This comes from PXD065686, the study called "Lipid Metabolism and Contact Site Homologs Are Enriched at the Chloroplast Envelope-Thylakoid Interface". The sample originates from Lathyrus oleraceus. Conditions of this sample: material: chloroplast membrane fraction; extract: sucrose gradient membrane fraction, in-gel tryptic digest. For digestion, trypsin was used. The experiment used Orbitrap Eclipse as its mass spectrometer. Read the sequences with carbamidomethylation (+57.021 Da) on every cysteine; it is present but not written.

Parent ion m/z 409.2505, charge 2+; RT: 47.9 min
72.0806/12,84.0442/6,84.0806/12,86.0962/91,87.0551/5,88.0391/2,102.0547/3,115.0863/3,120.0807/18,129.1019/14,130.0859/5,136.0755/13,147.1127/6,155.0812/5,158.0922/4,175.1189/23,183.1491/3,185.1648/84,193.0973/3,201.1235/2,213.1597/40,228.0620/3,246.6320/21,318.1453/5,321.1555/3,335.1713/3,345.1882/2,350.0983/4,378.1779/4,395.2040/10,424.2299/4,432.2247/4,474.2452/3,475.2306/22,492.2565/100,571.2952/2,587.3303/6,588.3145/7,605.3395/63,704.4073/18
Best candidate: IVLPGYR (confident)
Mods: none | Elemental formula: C39H64N10O9 | Mass error: +0.8 ppm | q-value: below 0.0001 | Protein match: Signal peptidase complex subunit 3 (KIW84_055731, A0A9D4WYY2) | Position in protein: 155-161 | Taxon: Pisum sativum
Ions assigned: 72.0806 immonium V, 86.0962 immonium L/I, 136.0755 immonium Y, 155.0812 int(PG), 158.0922 y1-NH3, 175.1189 y1, 185.1648 a2, 213.1597 b2, 246.6320 y4²⁺, 318.1453 int(PGY), 321.1555 y2-NH3, 378.1779 y3-NH3, 395.2040 y3, 474.2452 y4-H2O, 475.2306 y4-NH3, 492.2565 y4, 588.3145 y5-NH3, 605.3395 y5, 704.4073 y6